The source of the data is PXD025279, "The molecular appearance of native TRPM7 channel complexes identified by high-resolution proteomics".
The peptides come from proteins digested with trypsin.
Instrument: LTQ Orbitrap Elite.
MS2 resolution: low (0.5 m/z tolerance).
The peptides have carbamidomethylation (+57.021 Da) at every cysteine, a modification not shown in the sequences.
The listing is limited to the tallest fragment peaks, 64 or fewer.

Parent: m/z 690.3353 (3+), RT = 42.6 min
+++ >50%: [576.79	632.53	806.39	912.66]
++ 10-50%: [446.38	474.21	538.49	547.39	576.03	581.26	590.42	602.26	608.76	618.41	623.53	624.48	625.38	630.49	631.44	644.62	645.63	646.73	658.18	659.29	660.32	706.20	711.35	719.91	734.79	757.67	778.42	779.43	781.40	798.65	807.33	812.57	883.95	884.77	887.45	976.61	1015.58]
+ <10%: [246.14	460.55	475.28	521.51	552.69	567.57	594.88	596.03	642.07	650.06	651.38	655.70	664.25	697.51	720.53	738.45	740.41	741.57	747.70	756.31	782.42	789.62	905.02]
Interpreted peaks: {"474.21": "y4", "602.26": "y5 +Q", "659.29": "y6 +G", "806.39": "y7 +F", "460.55": "y8++ +L", "976.61": "y9 +G", "552.69": "y10++ +Q", "757.67": "y15++", "883.95": "y17++ +PR", "912.66": "y18++ +G", "246.14": "b2 +NM", "781.40": "b8", "547.39": "b11++ +PSQ", "576.03": "b12++ +G", "632.53": "b13++ +L", "706.20": "b14++ +F", "798.65": "b16++ +GQ", "623.53": "b13-H2O++", "475.28": "y4 13C", "660.32": "y6 13C", "782.42": "b8 13C", "807.33": "y7 13C"}
Best match: NMGPRPGAPSQGLFGQPS[Formyl]SR
Probability: 45%
Not ruled out: NMGPRPGAPSQGLFGQPSS[Formyl]R (confidence 45%); none of these (confidence 10%)
Observed mass: 2067.984 Da